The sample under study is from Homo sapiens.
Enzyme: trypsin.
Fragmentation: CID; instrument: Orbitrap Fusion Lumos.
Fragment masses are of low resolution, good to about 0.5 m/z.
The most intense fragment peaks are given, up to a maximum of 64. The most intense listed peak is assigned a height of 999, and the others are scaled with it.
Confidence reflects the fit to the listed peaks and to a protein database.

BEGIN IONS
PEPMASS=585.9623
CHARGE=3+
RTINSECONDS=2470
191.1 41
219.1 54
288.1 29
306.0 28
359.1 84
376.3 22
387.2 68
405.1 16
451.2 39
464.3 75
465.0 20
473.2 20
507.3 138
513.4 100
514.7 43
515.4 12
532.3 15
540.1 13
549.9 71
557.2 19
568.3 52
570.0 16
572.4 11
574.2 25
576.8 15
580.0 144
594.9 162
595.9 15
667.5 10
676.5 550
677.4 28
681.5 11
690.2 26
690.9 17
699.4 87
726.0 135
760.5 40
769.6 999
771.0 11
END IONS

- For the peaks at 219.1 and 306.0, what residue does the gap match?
  Observed difference: 86.9. Matching residue: serine (S). Residue mass: 87.0.

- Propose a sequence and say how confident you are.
  SMSVYC(+57.02)TPNK(+229.16)PSR (99%)

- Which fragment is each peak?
  - a2, 191.1
- b2, 219.1
- b3-H2O, 288.1
- b3, 306.0
- y3, 359.1
- b4-H2O, 387.2
- y11-H2O+++, 507.3
- y11+++, 513.4
- y7++, 514.7
- b5, 568.3
- precursor-H2O+++, 580.0
- y8++, 594.9
- y9++, 676.5
- b10++ or y4-NH3, 699.4
- y10++, 726.0
- y11-H2O++, 760.5
- y11++, 769.6

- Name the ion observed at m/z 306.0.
  It is b3 at m/z 306.0: the first 3 residues (SMS), charge 1+.